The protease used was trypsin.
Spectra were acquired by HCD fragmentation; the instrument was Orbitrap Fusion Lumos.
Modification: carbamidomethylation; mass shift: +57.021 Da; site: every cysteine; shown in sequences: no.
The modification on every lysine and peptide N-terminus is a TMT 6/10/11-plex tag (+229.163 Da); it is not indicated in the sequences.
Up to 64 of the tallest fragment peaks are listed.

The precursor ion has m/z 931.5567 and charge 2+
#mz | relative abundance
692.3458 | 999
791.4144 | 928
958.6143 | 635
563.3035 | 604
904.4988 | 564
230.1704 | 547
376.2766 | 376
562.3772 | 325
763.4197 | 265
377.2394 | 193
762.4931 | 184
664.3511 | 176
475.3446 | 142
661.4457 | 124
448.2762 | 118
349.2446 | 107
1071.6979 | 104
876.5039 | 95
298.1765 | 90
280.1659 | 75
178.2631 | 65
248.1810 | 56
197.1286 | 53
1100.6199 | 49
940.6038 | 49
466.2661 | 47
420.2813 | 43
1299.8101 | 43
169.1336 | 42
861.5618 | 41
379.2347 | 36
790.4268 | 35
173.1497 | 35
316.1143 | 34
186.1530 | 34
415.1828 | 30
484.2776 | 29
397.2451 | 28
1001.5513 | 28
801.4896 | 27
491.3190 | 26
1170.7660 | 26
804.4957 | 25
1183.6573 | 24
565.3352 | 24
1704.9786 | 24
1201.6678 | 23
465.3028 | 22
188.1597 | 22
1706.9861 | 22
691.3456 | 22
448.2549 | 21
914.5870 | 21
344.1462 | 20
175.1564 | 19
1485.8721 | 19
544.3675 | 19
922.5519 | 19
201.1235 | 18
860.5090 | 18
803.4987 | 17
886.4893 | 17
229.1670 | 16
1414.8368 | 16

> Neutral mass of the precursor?
1861.099 Da, found by subtracting 1.00728 from the m/z and multiplying the difference by 2.

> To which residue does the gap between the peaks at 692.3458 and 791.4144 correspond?
Measured gap 99.0686 versus residue mass 99.0684: a match to valine (V).

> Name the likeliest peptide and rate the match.
FADEVIPVTVSVK
Conf.: 0.99

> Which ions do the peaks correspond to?
- 692.35: b4+
- 791.41: b5+
- 958.61: y7+
- 563.30: b3+
- 904.50: b6+
- 230.17: intact tag
- 376.28: y1+
- 562.38: y3+
- 763.42: a5+
- 377.24: b1+
- 762.49: y5+
- 664.35: a4+
- 475.34: y2+
- 661.45: y4+
- 448.28: b2+
- 349.24: a1+
- 1071.70: y8+
- 876.50: a6+
- 298.18: PVT internal
- 280.17: PVT-H2O internal
- 197.13: PV internal
- 1100.62: b8+
- 940.60: y7-H2O+
- 420.28: a2+
- 1299.81: y10+
- 169.13: PV-CO internal
- 861.56: y6+
- 316.11: ADE internal
- 415.18: ADEV internal
- 484.28: PVTVS internal
- 397.25: PVTV internal
- 1001.55: b7+
- 1170.77: y9+
- 1183.66: b9-H2O+
- 1201.67: b9+
- 344.15: DEV internal
- 1485.87: y12+
- 544.37: y3-H2O+
- 922.55: parent-H2O++
- 201.12: VT internal
- 886.49: b6-H2O+
- 1414.84: y11+